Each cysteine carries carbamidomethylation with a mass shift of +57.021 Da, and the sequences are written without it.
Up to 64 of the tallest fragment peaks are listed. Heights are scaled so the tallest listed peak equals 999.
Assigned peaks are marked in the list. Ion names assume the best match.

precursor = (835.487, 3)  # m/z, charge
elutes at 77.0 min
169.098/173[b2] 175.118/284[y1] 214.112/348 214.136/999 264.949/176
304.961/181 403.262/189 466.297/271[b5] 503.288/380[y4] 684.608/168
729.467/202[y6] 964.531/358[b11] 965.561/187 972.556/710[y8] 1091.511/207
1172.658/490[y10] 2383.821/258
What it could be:
#1 APLLAALGAADLALATVNELITNLR (90%)
Monoisotopic mass: 2503.4374 Da; Intensity explained: 51%; Cleavages seen: 8 of 24; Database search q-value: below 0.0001; Protein: Heparin-binding hemagglutinin (hbhA, P9WIP9); Protein's organism: Mycobacterium tuberculosis; Residues the ladder does not order: A1-P2, L3-A5, A6-D11, L12-A15, T16-V17, N18-E19, T22-L24

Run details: Sample from Mycobacterium tuberculosis. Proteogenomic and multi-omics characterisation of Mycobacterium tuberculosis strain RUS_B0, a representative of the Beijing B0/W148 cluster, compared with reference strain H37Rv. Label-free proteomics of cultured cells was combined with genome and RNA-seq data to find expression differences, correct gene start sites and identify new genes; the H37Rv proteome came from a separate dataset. Digestion enzyme: trypsin. Run on Q Exactive.